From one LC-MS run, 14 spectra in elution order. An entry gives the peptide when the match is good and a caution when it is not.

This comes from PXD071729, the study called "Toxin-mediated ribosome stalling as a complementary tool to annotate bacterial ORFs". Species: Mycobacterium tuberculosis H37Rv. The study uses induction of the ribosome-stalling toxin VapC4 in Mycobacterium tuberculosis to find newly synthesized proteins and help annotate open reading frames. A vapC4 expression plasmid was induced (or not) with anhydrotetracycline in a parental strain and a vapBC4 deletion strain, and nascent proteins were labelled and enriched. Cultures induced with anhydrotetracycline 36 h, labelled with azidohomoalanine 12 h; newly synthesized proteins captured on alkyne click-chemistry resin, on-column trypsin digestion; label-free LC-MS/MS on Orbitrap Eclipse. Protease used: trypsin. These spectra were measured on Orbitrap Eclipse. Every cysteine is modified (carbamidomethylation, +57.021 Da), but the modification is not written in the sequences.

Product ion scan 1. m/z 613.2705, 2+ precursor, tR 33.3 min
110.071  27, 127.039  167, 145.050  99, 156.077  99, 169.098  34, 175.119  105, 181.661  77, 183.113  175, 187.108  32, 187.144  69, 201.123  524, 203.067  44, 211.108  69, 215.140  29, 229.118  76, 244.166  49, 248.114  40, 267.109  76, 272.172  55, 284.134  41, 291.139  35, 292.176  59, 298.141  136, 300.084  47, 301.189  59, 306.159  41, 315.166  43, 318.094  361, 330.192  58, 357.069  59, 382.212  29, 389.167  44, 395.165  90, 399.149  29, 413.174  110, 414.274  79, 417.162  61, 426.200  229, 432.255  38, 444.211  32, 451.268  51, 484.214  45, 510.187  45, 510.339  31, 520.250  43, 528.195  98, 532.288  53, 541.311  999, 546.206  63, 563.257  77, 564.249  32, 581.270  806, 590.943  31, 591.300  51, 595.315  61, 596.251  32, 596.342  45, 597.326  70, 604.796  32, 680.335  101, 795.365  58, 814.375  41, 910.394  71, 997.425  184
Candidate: EVSDDVPAEQH (0.99)
Modified residues: none
Explained intensity: 55%
Peak annotations: 110.07 is imm. H, 156.08 is y_1, 169.10 is int(PA), 187.11 is int(VS), 201.12 is a_2, 203.07 is int(SD), 211.11 is b_2-H2O, 229.12 is b_2, 267.11 is y_2-NH3, 284.13 is y_2, 291.14 is y_5++, 298.14 is b_3-H2O, 300.08 is int(SDD-H2O), 318.09 is int(SDD), 395.17 is y_3-H2O, 413.17 is y_3, 417.16 is int(VSDD), 426.20 is int(PAEQ), 484.21 is y_4, 528.20 is b_5-H2O, 546.21 is b_5, 563.26 is y_5-H2O, 564.25 is y_5-NH3, 581.27 is y_5, 680.34 is y_6, 795.37 is y_7, 910.39 is y_8, 997.43 is y_9

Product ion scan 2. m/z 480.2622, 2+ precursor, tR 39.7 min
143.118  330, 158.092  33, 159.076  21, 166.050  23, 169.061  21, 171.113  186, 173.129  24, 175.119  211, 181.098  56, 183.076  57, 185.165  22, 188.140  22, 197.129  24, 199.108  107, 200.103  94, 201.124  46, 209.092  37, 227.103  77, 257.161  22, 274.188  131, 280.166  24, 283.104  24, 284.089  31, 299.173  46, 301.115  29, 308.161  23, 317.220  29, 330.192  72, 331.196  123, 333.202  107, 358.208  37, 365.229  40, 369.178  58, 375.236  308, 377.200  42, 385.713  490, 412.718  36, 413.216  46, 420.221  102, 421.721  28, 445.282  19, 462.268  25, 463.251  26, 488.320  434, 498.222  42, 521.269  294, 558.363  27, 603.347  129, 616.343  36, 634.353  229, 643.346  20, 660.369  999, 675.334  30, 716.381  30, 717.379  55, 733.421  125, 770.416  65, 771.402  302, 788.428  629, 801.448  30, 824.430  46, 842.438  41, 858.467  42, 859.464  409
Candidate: TGDQLQGIK (0.85); alternatively anything else (0.15)
Modified residues: none
Explained intensity: 3%
Peak annotations: 159.08 is b_2, 317.22 is y_3, 445.28 is y_4, 498.22 is b_5-NH3, 558.36 is y_5, 801.45 is y_7, 858.47 is y_8
Probably mixed in: VAQGDLTVR (2+), giving 171.11 is b_2, 175.12 is y_1, 274.19 is y_2, 299.17 is b_3, 375.24 is y_3, 488.32 is y_4, 603.35 is y_5, 660.37 is y_6, 788.43 is y_7, 859.46 is y_8

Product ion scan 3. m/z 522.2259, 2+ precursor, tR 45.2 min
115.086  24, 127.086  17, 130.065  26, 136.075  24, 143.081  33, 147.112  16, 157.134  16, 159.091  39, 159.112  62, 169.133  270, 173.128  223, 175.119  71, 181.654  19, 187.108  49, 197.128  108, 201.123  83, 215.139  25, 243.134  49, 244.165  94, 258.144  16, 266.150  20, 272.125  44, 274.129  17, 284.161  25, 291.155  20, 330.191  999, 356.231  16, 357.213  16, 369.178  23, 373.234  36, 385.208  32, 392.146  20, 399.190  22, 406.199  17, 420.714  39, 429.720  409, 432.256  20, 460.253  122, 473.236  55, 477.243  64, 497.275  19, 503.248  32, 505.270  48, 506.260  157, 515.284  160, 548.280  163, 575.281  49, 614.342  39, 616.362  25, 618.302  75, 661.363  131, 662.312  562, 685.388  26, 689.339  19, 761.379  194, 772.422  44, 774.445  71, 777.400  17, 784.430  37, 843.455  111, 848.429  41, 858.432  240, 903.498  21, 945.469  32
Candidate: (pyro)-QNWESGDPK (0.90)
Modified residues: cyclisation to pyroglutamate on the N-terminus
Explained intensity: 4%
Peak annotations: 147.11 is y_1, 159.09 is imm. W, 244.17 is y_2, 399.19 is y_4-NH3, 503.25 is y_5
Probably mixed in: VSPVSDGLDR (2+), giving 175.12 is y_1, 187.11 is b_2, 284.16 is b_3, 460.25 is y_4, 575.28 is y_5, 662.31 is y_6, 761.38 is y_7, 858.43 is y_8, 945.47 is y_9

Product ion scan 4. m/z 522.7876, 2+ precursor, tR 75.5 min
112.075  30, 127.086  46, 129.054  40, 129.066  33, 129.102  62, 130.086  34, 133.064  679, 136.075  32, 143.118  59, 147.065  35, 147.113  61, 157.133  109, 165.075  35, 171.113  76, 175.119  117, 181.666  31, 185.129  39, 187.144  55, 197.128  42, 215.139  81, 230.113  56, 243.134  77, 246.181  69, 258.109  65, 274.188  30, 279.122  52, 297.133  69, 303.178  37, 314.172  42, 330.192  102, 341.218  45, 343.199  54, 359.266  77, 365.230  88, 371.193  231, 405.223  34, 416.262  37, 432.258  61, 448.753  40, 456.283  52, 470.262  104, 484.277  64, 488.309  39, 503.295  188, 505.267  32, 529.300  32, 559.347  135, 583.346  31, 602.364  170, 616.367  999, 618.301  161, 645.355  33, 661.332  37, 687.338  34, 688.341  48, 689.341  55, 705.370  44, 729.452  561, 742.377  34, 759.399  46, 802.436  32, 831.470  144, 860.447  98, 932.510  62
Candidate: ALTNEEIVR (0.90)
Modified residues: none
Explained intensity: 8%
Peak annotations: 157.13 is a_2, 175.12 is y_1, 185.13 is b_2, 274.19 is y_2, 645.36 is y_5, 742.38 is y_6-NH3, 759.40 is y_6, 860.45 is y_7
Probably mixed in: LTTQVSLAGR (2+), giving 215.14 is b_2, 303.18 is y_3, 416.26 is y_4, 503.30 is y_5, 602.36 is y_6, 831.47 is y_8, 932.51 is y_9

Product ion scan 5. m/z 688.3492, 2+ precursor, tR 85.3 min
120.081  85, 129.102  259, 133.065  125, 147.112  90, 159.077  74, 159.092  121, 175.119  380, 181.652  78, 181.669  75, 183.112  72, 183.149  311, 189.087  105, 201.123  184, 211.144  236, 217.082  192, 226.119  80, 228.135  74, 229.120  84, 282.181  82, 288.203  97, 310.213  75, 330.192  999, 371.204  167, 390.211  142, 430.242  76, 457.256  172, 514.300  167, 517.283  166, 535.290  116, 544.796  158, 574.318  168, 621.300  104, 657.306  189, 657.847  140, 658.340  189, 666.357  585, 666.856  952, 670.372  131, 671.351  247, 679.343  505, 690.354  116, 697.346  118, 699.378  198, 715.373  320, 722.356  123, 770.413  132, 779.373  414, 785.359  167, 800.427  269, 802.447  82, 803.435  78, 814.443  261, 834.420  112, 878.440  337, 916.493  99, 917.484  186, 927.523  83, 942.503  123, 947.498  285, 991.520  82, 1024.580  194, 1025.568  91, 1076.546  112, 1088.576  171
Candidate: SEAPLVGTGM(ox)ELR (0.99)
Modified residues: oxidation on M10
Explained intensity: 30%
Peak annotations: 175.12 is y_1, 189.09 is a_2, 217.08 is b_2, 282.18 is int(APL), 288.20 is y_2, 310.21 is int(PLV), 544.80 is y_10++, 621.30 is y_5, 679.34 is precursor-H2O++, 715.37 is y_7-CH4SO, 722.36 is y_6, 779.37 is y_7, 814.44 is y_8-CH4SO, 878.44 is y_8, 927.52 is y_9-CH4SO, 991.52 is y_9, 1024.58 is y_10-CH4SO, 1088.58 is y_10

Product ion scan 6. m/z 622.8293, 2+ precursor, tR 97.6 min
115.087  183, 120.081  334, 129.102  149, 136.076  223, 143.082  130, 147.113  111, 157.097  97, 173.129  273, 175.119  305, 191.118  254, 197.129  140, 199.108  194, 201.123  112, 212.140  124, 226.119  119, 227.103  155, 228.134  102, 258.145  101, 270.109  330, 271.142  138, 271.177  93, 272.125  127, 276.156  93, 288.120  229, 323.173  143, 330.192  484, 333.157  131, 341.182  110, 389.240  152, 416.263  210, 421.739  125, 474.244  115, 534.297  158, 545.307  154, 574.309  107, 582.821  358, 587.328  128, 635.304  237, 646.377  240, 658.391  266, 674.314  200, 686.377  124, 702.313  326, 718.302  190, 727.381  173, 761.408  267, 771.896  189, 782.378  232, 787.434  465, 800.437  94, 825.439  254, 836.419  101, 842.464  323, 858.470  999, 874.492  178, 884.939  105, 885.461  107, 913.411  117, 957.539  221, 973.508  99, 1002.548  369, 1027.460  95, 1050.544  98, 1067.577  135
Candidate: ADTVAEIEAGLR (0.99)
Modified residues: none
Explained intensity: 26%
Peak annotations: 175.12 is y_1, 270.11 is b_3-H2O, 271.18 is y_2-NH3, 288.12 is b_3, 416.26 is y_4, 545.31 is y_5, 658.39 is y_6, 787.43 is y_7, 858.47 is y_8, 957.54 is y_9
Probably mixed in: AAVGALDGSLLEK (2+), giving 143.08 is b_2, 147.11 is y_1, 276.16 is y_2, 389.24 is y_3, 646.38 is y_6, 761.41 is y_7, 874.49 is y_8, 1002.55 is y_10

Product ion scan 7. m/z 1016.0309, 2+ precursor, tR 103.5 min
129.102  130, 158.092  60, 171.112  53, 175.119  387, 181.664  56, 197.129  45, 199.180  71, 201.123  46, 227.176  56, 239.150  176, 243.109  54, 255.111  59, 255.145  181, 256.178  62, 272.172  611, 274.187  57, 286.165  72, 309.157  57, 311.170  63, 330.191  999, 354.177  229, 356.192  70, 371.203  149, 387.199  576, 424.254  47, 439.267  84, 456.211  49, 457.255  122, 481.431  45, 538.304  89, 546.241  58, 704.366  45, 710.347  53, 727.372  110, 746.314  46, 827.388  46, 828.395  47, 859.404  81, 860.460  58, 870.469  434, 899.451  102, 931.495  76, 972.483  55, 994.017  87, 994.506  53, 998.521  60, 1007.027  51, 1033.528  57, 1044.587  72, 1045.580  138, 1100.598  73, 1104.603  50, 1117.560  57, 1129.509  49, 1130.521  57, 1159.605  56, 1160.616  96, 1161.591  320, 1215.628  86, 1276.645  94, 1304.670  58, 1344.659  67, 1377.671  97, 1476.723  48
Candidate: VRDIAVTDYVTAPAGTEPR (0.99)
Modified residues: none
Explained intensity: 46%
Peak annotations: 158.09 is y_1-NH3, 171.11 is int(AV), 175.12 is y_1, 201.12 is int(VT), 239.15 is b_2-NH3, 255.15 is y_2-NH3, 256.18 is b_2, 272.17 is y_2, 354.18 is b_3-NH3, 371.20 is b_3, 456.21 is int(PAGTE), 538.30 is b_5-NH3, 710.35 is y_7-NH3, 727.37 is y_7, 870.47 is b_8, 899.45 is y_9, 998.52 is y_10, 1007.03 is precursor-H2O++, 1033.53 is b_9, 1161.59 is y_11, 1215.63 is b_11-H2O, 1304.67 is b_12, 1377.67 is y_13, 1476.72 is y_14

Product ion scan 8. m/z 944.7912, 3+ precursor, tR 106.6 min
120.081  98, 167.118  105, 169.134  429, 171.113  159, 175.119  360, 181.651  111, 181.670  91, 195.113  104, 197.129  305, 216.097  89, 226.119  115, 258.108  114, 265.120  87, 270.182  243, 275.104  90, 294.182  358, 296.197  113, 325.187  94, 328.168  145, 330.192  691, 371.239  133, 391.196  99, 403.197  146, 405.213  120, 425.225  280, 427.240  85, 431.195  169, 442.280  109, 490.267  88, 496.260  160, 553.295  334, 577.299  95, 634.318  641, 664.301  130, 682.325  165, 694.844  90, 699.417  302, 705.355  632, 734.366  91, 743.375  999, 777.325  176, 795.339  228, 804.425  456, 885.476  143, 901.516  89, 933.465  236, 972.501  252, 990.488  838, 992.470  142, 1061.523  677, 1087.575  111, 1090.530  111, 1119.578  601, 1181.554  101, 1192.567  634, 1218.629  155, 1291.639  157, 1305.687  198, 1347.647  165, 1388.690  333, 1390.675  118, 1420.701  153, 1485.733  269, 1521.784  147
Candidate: EYGVSQMPVVGAEPPVMAGEVAGSVSER (0.99)
Modified residues: none
Explained intensity: 67%
Peak annotations: 167.12 is int(PP-CO), 169.13 is int(PV-CO), 171.11 is int(VA), 175.12 is y_1, 195.11 is int(PP), 197.13 is int(PV), 216.10 is int(SQ), 258.11 is int(GAE), 265.12 is a_2, 275.10 is b_2-H2O, 294.18 is int(PPV), 296.20 is int(PVV), 328.17 is int(MPV), 391.20 is y_3, 425.23 is int(PPVM), 427.24 is int(MPVV), 431.20 is b_4-H2O, 490.27 is y_4, 496.26 is int(PPVMA), 577.30 is y_5, 634.32 is y_6, 664.30 is b_6, 694.84 is y_14++, 705.36 is y_7, 734.37 is y_15-H2O++, 743.38 is y_15++, 777.33 is b_7-H2O, 795.34 is b_7, 804.43 is y_8, 933.47 is y_9, 990.49 is y_10, 1061.52 is y_11, 1090.53 is b_10, 1192.57 is y_12, 1291.64 is y_13, 1347.65 is b_13, 1388.69 is y_14, 1485.73 is y_15

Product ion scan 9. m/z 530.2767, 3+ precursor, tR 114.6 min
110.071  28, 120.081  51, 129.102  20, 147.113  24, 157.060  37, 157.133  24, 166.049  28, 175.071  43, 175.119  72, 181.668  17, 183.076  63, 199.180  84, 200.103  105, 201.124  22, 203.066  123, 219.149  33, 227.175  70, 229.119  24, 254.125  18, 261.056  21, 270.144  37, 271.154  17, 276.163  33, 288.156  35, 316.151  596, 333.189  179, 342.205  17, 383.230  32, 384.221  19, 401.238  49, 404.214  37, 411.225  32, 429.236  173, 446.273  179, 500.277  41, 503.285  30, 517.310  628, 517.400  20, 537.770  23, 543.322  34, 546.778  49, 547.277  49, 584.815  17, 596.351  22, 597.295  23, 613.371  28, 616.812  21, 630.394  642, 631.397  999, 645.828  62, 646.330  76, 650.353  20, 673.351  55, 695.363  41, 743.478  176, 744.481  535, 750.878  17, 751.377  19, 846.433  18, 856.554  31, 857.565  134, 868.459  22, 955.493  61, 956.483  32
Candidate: AQVPTHSFAFVGAEK (0.90)
Modified residues: none
Explained intensity: 13%
Peak annotations: 110.07 is imm. H, 120.08 is imm. F, 129.10 is y_1-H2O, 147.11 is y_1, 183.08 is b_2-NH3, 200.10 is b_2, 404.21 is y_4, 503.29 is y_5, 537.77 is y_10-H2O++, 546.78 is y_10++, 547.28 is y_10++ M+1, 597.30 is y_11++, 645.83 is y_12++, 646.33 is y_12++ M+1, 650.35 is y_6, 695.36 is y_13++, 750.88 is y_14-NH3++, 751.38 is y_14-NH3++ M+1, 868.46 is y_8, 955.49 is y_9
Probably mixed in: SDLLIALGTR (2+), giving 175.12 is y_1, 203.07 is b_2, 316.15 is b_3, 333.19 is y_3, 429.24 is b_4, 446.27 is y_4, 517.31 is y_5, 630.39 is y_6, 743.48 is y_7

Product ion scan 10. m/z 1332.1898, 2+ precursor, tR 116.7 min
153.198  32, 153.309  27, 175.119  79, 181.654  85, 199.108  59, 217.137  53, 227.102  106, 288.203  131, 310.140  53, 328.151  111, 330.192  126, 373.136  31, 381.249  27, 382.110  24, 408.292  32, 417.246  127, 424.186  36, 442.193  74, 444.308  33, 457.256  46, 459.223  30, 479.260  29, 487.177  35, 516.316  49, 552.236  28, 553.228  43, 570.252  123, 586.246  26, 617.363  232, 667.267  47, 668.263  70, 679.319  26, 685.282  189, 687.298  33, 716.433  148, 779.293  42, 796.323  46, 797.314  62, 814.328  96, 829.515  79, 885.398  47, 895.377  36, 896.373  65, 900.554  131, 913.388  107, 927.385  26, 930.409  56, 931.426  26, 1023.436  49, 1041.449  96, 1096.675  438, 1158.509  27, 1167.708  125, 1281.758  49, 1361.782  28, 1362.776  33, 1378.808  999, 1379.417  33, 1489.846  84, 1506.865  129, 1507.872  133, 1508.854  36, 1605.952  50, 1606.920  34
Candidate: MLPETNQDEVQPNAPVALVTVEIR (0.99)
Modified residues: none
Explained intensity: 71%
Peak annotations: 175.12 is y_1, 199.11 is int(PE-CO), 217.14 is a_2, 227.10 is int(PE), 288.20 is y_2, 310.14 is int(PET-H2O), 328.15 is int(PET), 373.14 is int(QDE), 381.25 is int(PVAL), 417.25 is y_3, 442.19 is int(PETN), 479.26 is int(PNAPV), 487.18 is int(NQDE), 516.32 is y_4, 570.25 is int(PETNQ), 617.36 is y_5, 685.28 is int(PETNQD), 716.43 is y_6, 829.52 is y_7, 900.55 is y_8, 1096.68 is y_10, 1167.71 is y_11, 1281.76 is y_12, 1361.78 is y_13-NH3, 1362.78 is y_13-NH3 M+1, 1378.81 is y_13, 1489.85 is y_14-NH3, 1506.87 is y_14, 1507.87 is y_14 M+1, 1605.95 is y_15

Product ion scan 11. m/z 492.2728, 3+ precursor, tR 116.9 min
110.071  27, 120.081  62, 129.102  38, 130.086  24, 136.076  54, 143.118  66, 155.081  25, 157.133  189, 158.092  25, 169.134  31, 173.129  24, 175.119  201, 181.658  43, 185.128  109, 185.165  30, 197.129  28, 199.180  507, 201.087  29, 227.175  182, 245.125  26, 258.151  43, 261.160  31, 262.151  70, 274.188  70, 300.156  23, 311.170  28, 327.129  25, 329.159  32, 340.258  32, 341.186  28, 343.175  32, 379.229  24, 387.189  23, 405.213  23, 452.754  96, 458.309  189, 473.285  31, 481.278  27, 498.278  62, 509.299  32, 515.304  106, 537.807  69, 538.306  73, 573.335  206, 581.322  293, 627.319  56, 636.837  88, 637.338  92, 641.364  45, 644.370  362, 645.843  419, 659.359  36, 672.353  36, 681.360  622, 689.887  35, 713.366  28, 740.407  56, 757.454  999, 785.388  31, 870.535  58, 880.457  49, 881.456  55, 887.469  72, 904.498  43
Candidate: IAESGIFIEPSRR (0.99)
Modified residues: none
Explained intensity: 44%
Peak annotations: 120.08 is imm. F, 157.13 is a_2, 158.09 is y_1-NH3, 175.12 is y_1, 185.13 is b_2, 201.09 is int(AE), 261.16 is int(IF), 387.19 is int(ESGI), 405.21 is int(SGIF), 452.75 is y_7++, 498.28 is y_4-NH3, 509.30 is y_8++, 515.30 is y_4, 537.81 is y_9++, 538.31 is y_9++ M+1, 581.32 is y_10++, 627.32 is y_5-NH3, 636.84 is y_11-H2O++, 637.34 is y_11-H2O++ M+1, 645.84 is y_11++, 672.35 is y_12-H2O++, 681.36 is y_12++, 740.41 is y_6-NH3, 887.47 is y_7-NH3, 904.50 is y_7

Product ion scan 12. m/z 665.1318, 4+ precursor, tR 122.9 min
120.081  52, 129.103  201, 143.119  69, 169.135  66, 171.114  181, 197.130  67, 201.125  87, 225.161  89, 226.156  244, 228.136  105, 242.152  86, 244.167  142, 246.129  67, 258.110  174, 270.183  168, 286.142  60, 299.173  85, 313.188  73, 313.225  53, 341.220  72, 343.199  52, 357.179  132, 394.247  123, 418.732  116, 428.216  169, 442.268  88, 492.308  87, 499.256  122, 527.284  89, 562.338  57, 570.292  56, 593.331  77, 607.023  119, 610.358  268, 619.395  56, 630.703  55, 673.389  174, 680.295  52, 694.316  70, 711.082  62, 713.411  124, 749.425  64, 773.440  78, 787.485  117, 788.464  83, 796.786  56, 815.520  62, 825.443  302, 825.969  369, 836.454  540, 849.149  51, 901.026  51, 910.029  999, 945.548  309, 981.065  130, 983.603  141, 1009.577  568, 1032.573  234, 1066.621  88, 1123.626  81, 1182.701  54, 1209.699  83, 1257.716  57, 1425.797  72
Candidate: IGVAADIGAAPAPKPAPKPVPEPAPTPK (0.99)
Modified residues: none
Explained intensity: 74%
Peak annotations: 129.10 is y_1-H2O, 143.12 is a_2, 169.14 is int(PV-CO), 171.11 is b_2, 197.13 is int(PV), 226.16 is y_2-H2O, 228.14 is int(GVA), 242.15 is int(VAA), 244.17 is y_2, 258.11 is int(AAD), 270.18 is b_3, 286.14 is int(DIG), 299.17 is int(GVAA), 313.19 is int(IGAA), 313.23 is a_4, 341.22 is b_4, 357.18 is int(VAAD), 394.25 is b_5-H2O, 418.73 is y_8++, 442.27 is y_4, 527.28 is b_6, 562.34 is int(PAPKPA), 593.33 is y_6-NH3, 607.02 is y_18+++, 610.36 is y_6, 619.40 is int(PKPAPK), 630.70 is y_19+++, 673.39 is y_21+++, 711.08 is y_22+++, 713.41 is y_14++, 749.43 is b_17++, 796.79 is y_25+++, 836.45 is y_8, 901.03 is y_18-H2O++, 910.03 is y_18++, 945.55 is y_19++, 981.07 is y_20++, 1009.58 is y_21++, 1032.57 is y_10, 1123.63 is y_23++, 1257.72 is y_12, 1425.80 is y_14

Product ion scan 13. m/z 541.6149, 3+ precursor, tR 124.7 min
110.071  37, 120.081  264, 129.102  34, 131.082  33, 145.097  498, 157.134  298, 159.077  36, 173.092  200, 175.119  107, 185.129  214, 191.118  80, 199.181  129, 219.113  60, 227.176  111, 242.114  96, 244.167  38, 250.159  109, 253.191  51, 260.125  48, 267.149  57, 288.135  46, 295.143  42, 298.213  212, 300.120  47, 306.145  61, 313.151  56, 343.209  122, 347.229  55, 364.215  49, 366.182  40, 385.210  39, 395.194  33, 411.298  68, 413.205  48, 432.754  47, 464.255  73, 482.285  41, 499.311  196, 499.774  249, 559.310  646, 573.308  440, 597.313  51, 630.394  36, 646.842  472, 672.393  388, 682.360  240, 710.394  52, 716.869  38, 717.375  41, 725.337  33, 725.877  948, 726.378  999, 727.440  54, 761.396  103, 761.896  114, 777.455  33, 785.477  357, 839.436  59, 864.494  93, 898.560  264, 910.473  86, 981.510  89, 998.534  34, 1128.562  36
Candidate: TASAFFAAELDRPAR (0.99)
Modified residues: none
Explained intensity: 65%
Peak annotations: 120.08 is imm. F, 131.08 is int(AS-CO), 145.10 is a_2, 159.08 is int(AS), 173.09 is b_2, 175.12 is y_1, 191.12 is int(AF-CO), 219.11 is int(AF), 242.11 is b_3-H2O, 250.16 is y_4++, 260.13 is b_3, 267.15 is int(FF-CO), 288.14 is int(SAF-H2O), 295.14 is int(FF), 306.15 is int(SAF), 313.15 is b_4-H2O, 343.21 is y_3, 364.22 is y_6++, 366.18 is int(AFF), 385.21 is int(AAEL), 464.26 is y_8++, 482.29 is y_4-NH3, 499.31 is y_4, 499.77 is y_9++, 573.31 is y_10++, 597.31 is y_5-NH3, 646.84 is y_11++, 682.36 is y_12++, 710.39 is y_6-NH3, 716.87 is y_13-H2O++, 717.38 is y_13-H2O++ M+1, 725.88 is y_13++, 726.38 is y_13++ M+1, 761.40 is y_14++, 761.90 is y_14++ M+1, 839.44 is y_7-NH3, 910.47 is y_8-NH3, 981.51 is y_9-NH3, 998.53 is y_9
Probably mixed in: ALLLIPDSIK (2+), giving 185.13 is b_2, 298.21 is b_3, 347.23 is y_3, 411.30 is b_4, 559.31 is y_5, 672.39 is y_6, 785.48 is y_7, 898.56 is y_8

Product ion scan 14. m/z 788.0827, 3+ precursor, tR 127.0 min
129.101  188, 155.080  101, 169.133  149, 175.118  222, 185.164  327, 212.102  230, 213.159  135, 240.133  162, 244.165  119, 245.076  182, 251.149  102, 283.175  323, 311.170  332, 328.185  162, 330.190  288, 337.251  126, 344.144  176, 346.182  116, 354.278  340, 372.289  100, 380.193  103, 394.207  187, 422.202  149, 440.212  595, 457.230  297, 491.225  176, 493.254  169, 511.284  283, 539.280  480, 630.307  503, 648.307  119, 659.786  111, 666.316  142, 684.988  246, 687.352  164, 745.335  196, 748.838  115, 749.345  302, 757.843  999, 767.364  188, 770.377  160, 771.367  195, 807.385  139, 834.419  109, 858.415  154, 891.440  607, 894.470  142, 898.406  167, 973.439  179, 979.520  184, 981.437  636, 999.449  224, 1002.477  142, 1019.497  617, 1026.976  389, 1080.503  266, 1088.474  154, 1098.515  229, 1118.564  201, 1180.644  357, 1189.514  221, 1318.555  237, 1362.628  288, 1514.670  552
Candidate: GTVM(ox)GLSSFASKPIEEVIAANPK (0.60); alternatively anything else (0.40)
Peak annotations: 129.10 is y_1-H2O, 240.13 is b_3-H2O, 244.17 is y_2, 511.28 is b_6-CH4SO, 749.35 is b_8, 894.47 is y_17++, 979.52 is y_19++, 1180.64 is y_11
Probably mixed in: LHEGQTTMTVPGGVEVPVETDDIDHFGNR (4+), giving 175.12 is y_1, 251.15 is b_2, 346.18 is y_3, 630.31 is y_5, 666.32 is b_6, 767.36 is b_7, 858.42 is y_7, 973.44 is y_8, 999.45 is b_9, 1098.52 is b_10, 1189.51 is y_10, 1318.56 is y_11, 1514.67 is y_13